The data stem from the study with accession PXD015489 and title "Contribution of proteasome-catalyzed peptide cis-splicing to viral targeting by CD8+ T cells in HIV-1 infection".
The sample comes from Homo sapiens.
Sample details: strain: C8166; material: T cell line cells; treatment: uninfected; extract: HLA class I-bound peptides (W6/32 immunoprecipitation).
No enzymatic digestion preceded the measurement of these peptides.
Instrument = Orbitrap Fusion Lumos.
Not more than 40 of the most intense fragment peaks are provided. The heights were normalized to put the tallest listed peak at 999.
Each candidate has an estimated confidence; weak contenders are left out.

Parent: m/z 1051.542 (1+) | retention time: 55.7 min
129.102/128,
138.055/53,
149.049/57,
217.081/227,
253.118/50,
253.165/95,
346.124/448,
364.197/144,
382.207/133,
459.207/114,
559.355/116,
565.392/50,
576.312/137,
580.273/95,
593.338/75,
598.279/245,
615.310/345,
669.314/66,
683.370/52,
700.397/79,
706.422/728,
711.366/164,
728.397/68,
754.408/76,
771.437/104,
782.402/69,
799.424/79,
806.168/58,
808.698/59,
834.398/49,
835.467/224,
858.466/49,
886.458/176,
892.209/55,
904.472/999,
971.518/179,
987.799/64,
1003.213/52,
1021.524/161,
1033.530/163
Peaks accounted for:
| m/z | ion |
|---|---|
| 217.081 | b2 |
| 253.118 | y2 |
| 346.124 | b3 |
| 459.207 | b4 |
| 576.312 | y5-NH3 |
| 593.338 | y5 |
| 598.279 | b5-NH3 |
| 615.310 | b5 |
| 700.397 | a6 |
| 706.422 | y6 |
| 711.366 | b6-NH3 |
| 728.397 | b6 |
| 771.437 | a7 |
| 782.402 | b7-NH3 |
| 799.424 | b7 |
| 835.467 | y7 |
| 858.466 | a8 |
| 886.458 | b8 |
| 1033.530 | prec-H2O |
Proposed peptide: SEELRLASF
ID confidence: 0.99
Modifications: none
Formula: C46H74N12O16
Calculated monoisotopic mass: 1050.5346 Da
Share of listed intensity explained: 56%
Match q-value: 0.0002
Residues the ladder does not order: S1-E2